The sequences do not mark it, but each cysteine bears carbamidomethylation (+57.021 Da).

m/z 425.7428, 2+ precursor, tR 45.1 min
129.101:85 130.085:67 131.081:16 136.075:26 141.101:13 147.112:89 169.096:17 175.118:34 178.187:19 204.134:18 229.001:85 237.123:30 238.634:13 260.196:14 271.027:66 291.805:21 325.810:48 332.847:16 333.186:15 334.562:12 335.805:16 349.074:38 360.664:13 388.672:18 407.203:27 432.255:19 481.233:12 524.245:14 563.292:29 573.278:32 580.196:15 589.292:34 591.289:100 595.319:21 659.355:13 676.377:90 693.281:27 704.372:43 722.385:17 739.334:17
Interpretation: RYSPSLK (possible); or RSYPSLK (unlikely)
Different peptides fit this precursor.
Interpreted peaks for the leading candidate: 129.101 [y1-H2O] | 130.085 [y1-NH3] | 136.075 [imm. Y] | 147.112 [y1] | 260.196 [y2] | 407.203 [b3] | 563.292 [a5] | 573.278 [b5-H2O] | 591.289 [b5] | 676.377 [a6] | 704.372 [b6]

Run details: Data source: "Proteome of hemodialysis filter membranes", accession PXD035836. The analysed material came from Homo sapiens. Experimental condition: material: hemodialysis membrane eluate; clinical group: end stage renal disease; treatment: hemodialysis; extract: chaotropic buffer elution; method: Orbitrap Fusion Lumos. The peptides come from proteins digested with trypsin. Fragmentation technique: HCD.